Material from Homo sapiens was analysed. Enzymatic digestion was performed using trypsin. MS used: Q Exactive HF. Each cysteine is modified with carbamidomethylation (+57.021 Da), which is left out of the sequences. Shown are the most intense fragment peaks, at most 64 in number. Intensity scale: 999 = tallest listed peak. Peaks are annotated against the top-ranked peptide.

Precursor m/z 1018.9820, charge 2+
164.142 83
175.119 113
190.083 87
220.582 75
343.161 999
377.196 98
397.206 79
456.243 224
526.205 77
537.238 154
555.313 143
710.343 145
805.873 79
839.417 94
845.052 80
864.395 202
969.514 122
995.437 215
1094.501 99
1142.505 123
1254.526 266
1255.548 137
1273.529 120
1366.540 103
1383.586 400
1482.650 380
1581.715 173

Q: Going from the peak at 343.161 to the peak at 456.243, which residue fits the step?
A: That is a gap of 113.082, so it matches leucine or isoleucine (L/I) (residue mass 113.084).

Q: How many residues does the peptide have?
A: Length: 17 residues.

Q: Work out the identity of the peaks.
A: 175.119 is y1 | 537.238 is y4 | 864.395 is y7 | 995.437 is y8 | 1094.501 is y9 | 1254.526 is y10 | 1383.586 is y11 | 1482.650 is y12 | 1581.715 is y13 | 343.161 is b3 | 456.243 is b4 | 555.313 is b5 | 1366.540 is y11-NH3

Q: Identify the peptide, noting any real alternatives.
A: DGK(ac)LVVECVMNNVTCTR
Estimated probability: 0.95
Also possible: none close